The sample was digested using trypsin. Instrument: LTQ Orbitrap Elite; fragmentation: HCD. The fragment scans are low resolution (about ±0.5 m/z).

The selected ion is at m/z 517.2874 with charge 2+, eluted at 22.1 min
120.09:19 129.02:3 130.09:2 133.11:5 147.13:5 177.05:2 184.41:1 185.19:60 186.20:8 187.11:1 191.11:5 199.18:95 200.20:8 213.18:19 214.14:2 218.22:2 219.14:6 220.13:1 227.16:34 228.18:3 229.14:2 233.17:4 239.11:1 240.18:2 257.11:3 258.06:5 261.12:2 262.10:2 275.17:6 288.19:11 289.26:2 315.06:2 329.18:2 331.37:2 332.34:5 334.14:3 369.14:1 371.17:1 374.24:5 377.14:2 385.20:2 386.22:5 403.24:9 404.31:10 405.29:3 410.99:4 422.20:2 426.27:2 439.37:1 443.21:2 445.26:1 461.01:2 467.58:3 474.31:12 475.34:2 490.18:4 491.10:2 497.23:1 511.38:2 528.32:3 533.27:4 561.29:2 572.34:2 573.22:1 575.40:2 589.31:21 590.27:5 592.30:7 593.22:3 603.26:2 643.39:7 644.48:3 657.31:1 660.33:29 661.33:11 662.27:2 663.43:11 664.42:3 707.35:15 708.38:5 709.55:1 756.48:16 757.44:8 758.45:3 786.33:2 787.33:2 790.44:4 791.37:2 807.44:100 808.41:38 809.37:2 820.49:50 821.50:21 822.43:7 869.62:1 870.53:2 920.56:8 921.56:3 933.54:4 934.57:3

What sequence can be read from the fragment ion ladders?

The precursor appears at m/z 517.2874 with charge 2+; its neutral mass is 1032.560 Da.

y ions, from the C-terminus, starting at water plus a proton (19.018):
y1 147.13: +128.11 = K/Q
y2 275.17: +128.04 = K/Q
y3 403.24: +128.07 = K/Q
y4 474.31: +71.07 = A
y5 589.31: +115.00 = D
y6 660.33: +71.02 = A
y7 807.44: +147.11 = F
y8 920.56: +113.12 = L/I
From the last y ion up to MH+: 113.01 = L/I

Stepping through the b ions from the N-terminus, beginning from a proton (1.007):
b2 227.16: +226.15 = perhaps E + P, or L/I + L/I (order unknown)
b3 374.24: +147.08 = F

The peptide in the match is LIFADAQQK, at 1032.560 Da by calculation. The mass differences alone cannot distinguish L from I or K from Q.

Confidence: 99%
Ion assignments:
immonium F	120.09
y1	147.13
a2	199.18
b2	227.16
y2	275.17
b3	374.24
y3-H2O	385.20
y3-NH3	386.22
y3	403.24
y7^2	404.31
y4	474.31
y4 iso1	475.34
y5	589.31
y5 iso1	590.27
y6-NH3	643.39
y6-NH3 iso1	644.48
y6	660.33
y6 iso1	661.33
y7-NH3	790.44
y7-NH3 iso1	791.37
y7	807.44
y7 iso1	808.41
y8	920.56
y8 iso1	921.56